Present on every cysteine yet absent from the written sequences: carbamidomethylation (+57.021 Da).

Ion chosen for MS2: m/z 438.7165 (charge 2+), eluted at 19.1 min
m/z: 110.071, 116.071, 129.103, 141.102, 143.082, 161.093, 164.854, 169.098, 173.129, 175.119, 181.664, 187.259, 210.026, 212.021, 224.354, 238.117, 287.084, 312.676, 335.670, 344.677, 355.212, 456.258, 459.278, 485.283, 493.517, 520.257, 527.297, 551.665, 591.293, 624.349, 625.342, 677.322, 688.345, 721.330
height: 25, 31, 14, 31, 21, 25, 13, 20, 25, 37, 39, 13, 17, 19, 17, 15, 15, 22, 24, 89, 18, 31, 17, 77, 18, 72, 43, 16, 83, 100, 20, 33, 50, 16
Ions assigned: [(175.119, "y(1) +R"), (520.257, "y(4) +TM[Oxidation]P"), (591.293, "y(5) +A"), (688.345, "y(6) +P"), (344.677, "y(6) 2+"), (355.212, "y(3)-CH4SO"), (456.258, "y(4)-CH4SO"), (527.297, "y(5)-CH4SO"), (624.349, "y(6)-CH4SO"), (312.676, "y(6)-CH4SO 2+"), (335.670, "y(6)-H2O 2+"), (161.093, "a(2)")]
ID: STPATM[Oxidation]PR
Conf.: 0.98
Formula: C35H61N11O13S
Monoisotopic mass: 875.4171 Da
Error: +1.5 ppm
Matched intensity: 54%
Measured neutral mass: 875.418 Da
Stretches of unproven order: S1-T2, T5-P7

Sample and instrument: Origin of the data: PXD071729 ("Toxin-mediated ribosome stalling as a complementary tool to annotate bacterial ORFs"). Organism of origin: Mycobacterium tuberculosis H37Rv. enzyme=trypsin. Instrument for these spectra: Orbitrap Eclipse.